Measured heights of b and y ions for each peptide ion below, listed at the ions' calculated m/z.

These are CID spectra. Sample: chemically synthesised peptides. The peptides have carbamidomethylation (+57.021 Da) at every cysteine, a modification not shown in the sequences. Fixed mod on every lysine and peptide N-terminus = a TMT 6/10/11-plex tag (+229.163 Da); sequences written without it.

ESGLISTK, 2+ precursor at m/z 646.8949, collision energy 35
359.213	47	b1
376.276	45	y1
446.245	20	b2
467.792	1	y7++
477.323	29	y2
503.266	27	b3
564.355	100	y3
616.350	75	b4
677.440	58	y4
729.434	68	b5
790.524	14	y5
816.466	25	b6
847.545	32	y6
917.514	16	b7
934.577	78	y7

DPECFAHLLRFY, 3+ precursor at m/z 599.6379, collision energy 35
182.081	1	y1
329.150	6	y2
345.197	43	b1
424.742	56	y6++
442.250	7	b2
460.261	11	y7++
485.251	19	y3
533.795	8	y8++
543.747	67	b7++
571.292	35	b3
613.811	22	y9++
656.831	8	b9++
711.419	86	y5
726.858	100	y11++
731.323	42	b4
734.882	9	b10++
808.416	8	b11++
848.478	63	y6
878.392	20	b5
919.515	18	y7
949.429	74	b6
1066.583	5	y8
1226.614	2	y9

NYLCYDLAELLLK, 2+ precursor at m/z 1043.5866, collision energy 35
344.213	17	b1
376.276	48	y1
489.360	42	y2
507.276	37	b2
572.363	1	y8++
602.444	38	y3
620.361	38	b3
715.528	44	y4
733.910	2	y10++
780.391	31	b4
790.452	3	y11++
844.570	36	y5
871.984	16	y12++
915.608	54	y6
943.455	56	b5
1028.692	83	y7
1058.481	100	b6
1143.719	30	y8
1171.566	40	b7
1242.603	36	b8
1306.782	31	y9
1371.645	63	b9
1466.813	56	y10
1484.729	45	b10
1579.897	26	y11
1597.813	47	b11
1710.897	32	b12
1742.960	14	y12

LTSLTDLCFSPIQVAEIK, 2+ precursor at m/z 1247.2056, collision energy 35
376.276	11	y1
444.302	6	b2
489.360	18	y2
531.334	13	b3
618.402	13	y3
644.418	15	b4
689.440	28	y4
745.466	12	b5
788.508	15	y5
817.463	2	y12++
860.493	100	b6
916.567	13	y6
973.577	34	b7
1029.651	4	y7
1126.703	57	y8
1133.607	30	b8
1213.735	34	y9
1280.676	19	b9
1360.804	21	y10
1367.708	34	b10
1464.761	1	b11
1520.834	24	y11
1577.845	8	b12
1633.918	28	y12
1705.903	5	b13
1748.945	7	y13
1804.972	6	b14
1849.993	7	y14
1876.009	4	b15
1963.077	2	y15

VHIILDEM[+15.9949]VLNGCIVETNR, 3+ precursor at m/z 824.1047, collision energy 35
289.162	4	y2
329.239	3	b1
346.736	3	b4++
366.206	1	y6++
390.210	19	y3
403.279	1	b5++
460.792	12	b6++
466.298	4	b2
474.732	4	y8++
519.252	51	y4
525.313	7	b7++
531.753	5	y9++
579.382	11	b3
588.296	7	y10++
598.831	46	b8++
618.321	31	y5
637.830	5	y11++
648.365	45	b9++
692.466	8	b4
704.907	28	b10++
711.347	7	y12++
731.405	16	y6
761.929	85	b11++
790.439	46	b12++
805.550	30	b5
833.382	3	y14++
870.455	27	b13++
889.924	4	y15++
891.435	19	y7
920.577	8	b6
926.997	23	b14++
946.466	1	y16++
948.457	30	y8
976.531	100	b15++
1041.052	58	b16++
1049.619	7	b7
1062.500	31	y9
1071.538	4	y18++
1091.576	15	b17++
1148.598	22	b18++
1175.584	23	y10
1196.655	4	b8
1274.652	5	y11
1295.723	5	b9
1408.807	3	b10

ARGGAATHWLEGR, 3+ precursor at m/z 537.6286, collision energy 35
175.119	5	y1
229.158	1	b2++
232.140	33	y2
257.669	1	b3++
286.179	1	b4++
301.207	2	b1
321.698	3	b5++
357.216	3	b6++
361.183	6	y3
399.206	10	y6++
407.740	7	b7++
449.730	3	y7++
457.308	2	b2
474.267	21	y4
476.270	51	b8++
485.249	7	y8++
514.330	3	b3
520.767	12	y9++
549.278	1	y10++
569.309	15	b9++
571.351	2	b4
577.789	2	y11++
625.851	28	b10++
642.388	3	b5
655.839	3	y12++
660.346	33	y5
690.373	100	b11++
713.426	2	b6
718.883	14	b12++
797.405	9	y6
814.473	9	b7
898.453	2	y7
951.532	4	b8
969.490	1	y8

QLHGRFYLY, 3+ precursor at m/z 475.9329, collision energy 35
182.081	9	y1
295.165	2	y2
304.690	4	b3++
358.229	3	b1
411.251	2	b5++
484.785	2	b6++
566.317	25	b7++
608.372	6	b3
622.859	100	b8++
818.420	4	y6

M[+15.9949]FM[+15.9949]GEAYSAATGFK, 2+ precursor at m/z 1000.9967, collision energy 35
376.276	41	y1
377.206	23	b1
523.344	22	y2
524.274	15	b2
572.814	1	y9++
580.366	73	y3
637.335	2	y10++
665.846	6	y11++
671.309	11	b3
681.413	69	y4
728.331	4	b4
752.450	66	y5
812.898	2	y13++
823.488	47	y6
857.373	35	b5
910.520	82	y7
928.411	100	b6
1073.583	63	y8
1091.474	27	b7
1144.620	96	y9
1178.506	11	b8
1249.543	14	b9
1273.663	11	y10
1320.580	19	b10
1330.684	46	y11
1421.628	17	b11
1477.719	16	y12
1478.649	12	b12
1624.788	22	y13
1625.718	27	b13